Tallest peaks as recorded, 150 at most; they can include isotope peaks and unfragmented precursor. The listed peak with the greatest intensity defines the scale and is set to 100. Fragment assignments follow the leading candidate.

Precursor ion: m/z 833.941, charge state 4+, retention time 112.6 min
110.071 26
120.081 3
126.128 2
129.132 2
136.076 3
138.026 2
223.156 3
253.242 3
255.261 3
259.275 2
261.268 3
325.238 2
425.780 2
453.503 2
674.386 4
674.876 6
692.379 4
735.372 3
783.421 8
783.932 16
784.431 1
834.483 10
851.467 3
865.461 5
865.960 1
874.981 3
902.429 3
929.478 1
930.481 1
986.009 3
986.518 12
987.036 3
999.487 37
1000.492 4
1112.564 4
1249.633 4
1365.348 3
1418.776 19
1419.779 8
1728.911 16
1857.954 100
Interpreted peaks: y7 = 902.429, y8 = 999.487, y9 = 1112.564, y10 = 1249.633, b7^2 = 674.386, b8 = 1418.776, b9^2 = 783.421, b10 = 1728.911, b11 = 1857.954, b11^2 = 929.478, b12^2 = 986.009, immonium H = 110.071, immonium F = 120.081, immonium Y = 136.076, reporter ion = 126.128, reporter ion = 129.132, y8+i = 1000.492, b8+i = 1419.779
Best candidate: [+229.1629]-FNK[+229.1629]EQQNAFYEILHLPNLNEEQR [strong]
PTMs: a TMT 6/10/11-plex tag on the N-terminus and a TMT 6/10/11-plex tag on K3 | Theoretical neutral mass: 3331.7355 Da | Backbone bonds with an ion: 10 of 22 | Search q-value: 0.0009 | Protein: Immunoglobulin G-binding protein A (spa, P38507) | Organism: Staphylococcus aureus | Observed mass: 3331.735 Da | Stretches of unproven order: F1-N7, N17-R23

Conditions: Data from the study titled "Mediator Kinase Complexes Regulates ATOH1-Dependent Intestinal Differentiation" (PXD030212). The sample under study is from Mus musculus. The sample: material: small intestinal organoids. Enzyme: trypsin. Instrument: Orbitrap Exploris 480.